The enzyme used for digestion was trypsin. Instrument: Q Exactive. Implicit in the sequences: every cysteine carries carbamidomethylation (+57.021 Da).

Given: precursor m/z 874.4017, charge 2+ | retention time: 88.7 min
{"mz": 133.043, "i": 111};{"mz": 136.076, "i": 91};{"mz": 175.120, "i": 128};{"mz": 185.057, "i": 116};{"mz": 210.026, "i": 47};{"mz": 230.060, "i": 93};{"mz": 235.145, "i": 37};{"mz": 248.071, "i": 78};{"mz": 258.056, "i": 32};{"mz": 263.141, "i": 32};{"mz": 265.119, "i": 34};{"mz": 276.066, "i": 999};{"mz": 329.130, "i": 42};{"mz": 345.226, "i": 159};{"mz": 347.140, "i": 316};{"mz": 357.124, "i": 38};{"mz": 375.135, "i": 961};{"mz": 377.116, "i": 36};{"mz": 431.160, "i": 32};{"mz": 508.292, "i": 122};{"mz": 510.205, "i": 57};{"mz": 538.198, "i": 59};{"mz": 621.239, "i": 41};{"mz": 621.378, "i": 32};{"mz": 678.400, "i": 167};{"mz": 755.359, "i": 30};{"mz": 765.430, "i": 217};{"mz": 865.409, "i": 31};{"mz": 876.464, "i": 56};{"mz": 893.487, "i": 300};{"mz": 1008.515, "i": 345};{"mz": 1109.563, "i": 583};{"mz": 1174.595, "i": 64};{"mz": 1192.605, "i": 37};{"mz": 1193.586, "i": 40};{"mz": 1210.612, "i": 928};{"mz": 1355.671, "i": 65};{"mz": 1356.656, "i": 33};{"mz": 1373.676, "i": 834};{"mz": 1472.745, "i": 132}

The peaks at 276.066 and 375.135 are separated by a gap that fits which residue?
Gap 99.069: valine (V), residue mass 99.068.

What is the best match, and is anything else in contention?
CDVYTTDQSGLYGIR (confidence 0.99)

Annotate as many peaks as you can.
276.066: b(2), 375.135: b(3), 1210.612: y(11), 1373.676: y(12), 1109.563: y(10), 1008.515: y(9), 347.140: a(3), 893.487: y(8), 765.430: y(7), 678.400: y(6), 345.226: y(3), 1472.745: y(13), 175.120: y(1), 508.292: y(4), 133.043: a(1), 136.076: immonium Y, 248.071: a(2), 1355.671: y(12)-H2O, 538.198: b(4), 510.205: a(4), 876.464: y(8)-NH3, 621.239: b(5)-H2O, 1193.586: y(11)-NH3, 357.124: b(3)-H2O, 1192.605: y(11)-H2O, 235.145: int(VY-CO), 265.119: int(YT), 1356.656: y(12)-NH3, 258.056: b(2)-H2O, 621.378: y(5), 263.141: int(VY)

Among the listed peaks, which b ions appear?
b2, b3 and b4.

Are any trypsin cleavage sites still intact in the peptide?
No missed sites.

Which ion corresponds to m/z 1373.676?
That's y(12) at m/z 1373.676, in other words the last 12 residues (YTTDQSGLYGIR), charge 1+.

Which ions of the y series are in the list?
y1, y3, y4, y5, y6, y7, y8, y9, y10, y11, y12 and y13.